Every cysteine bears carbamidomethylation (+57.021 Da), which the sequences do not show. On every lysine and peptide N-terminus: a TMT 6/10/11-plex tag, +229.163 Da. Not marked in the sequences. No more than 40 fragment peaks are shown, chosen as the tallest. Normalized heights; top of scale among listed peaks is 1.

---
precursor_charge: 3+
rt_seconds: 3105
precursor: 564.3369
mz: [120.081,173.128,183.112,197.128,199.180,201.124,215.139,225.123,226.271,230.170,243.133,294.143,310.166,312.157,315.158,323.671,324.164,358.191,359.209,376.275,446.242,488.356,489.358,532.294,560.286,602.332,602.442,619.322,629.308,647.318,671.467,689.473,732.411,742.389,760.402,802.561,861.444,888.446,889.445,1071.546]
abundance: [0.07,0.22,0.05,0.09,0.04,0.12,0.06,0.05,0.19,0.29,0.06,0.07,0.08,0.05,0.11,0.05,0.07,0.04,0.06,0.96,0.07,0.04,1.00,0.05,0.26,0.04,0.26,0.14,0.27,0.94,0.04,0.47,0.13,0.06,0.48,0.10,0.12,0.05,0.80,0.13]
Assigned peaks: 489.358: y2, 376.275: y1, 647.318: b4, 889.445: b6, 760.402: b5, 689.473: y4, 230.170: intact tag, 629.308: b4-H2O, 602.442: y3, 560.286: b3, 173.128: internal SL-CO, 619.322: a4, 1071.546: b8-H2O, 732.411: a5, 861.444: a6, 201.124: internal SL, 802.561: y5, 446.242: b2, 359.209: b1, 243.133: internal LE, 215.139: internal LE-CO, 742.389: b5-H2O, 183.112: internal SL-H2O, 532.294: a3, 225.123: internal LE-H2O, 671.467: y4-H2O
Putative IDs: {"ESNSLEISLIK": "near certain"}
PTMs: only the fixed ones; Formula: C69[13C]8H133N15[15N]2O24; Monoisotopic mass: 1689.9918 Da; Mass error: -1.8 ppm; Share of listed intensity explained: 88%; Bonds covered: 10 of 10; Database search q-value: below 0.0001; Organism: Homo sapiens; Measured neutral mass: 1689.989 Da

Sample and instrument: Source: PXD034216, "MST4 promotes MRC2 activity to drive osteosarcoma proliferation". Sample source (organism): Homo sapiens. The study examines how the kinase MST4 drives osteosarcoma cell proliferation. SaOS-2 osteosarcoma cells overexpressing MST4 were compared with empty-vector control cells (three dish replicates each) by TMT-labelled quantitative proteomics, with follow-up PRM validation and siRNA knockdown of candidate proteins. Sample conditions: strain: SaOS-2; material: osteosarcoma cells; tmt mix: MST4 overexpression and empty vector control, three replicates each. Digestion: trypsin. The instrument in this experiment was Orbitrap Fusion; ions were fragmented by HCD.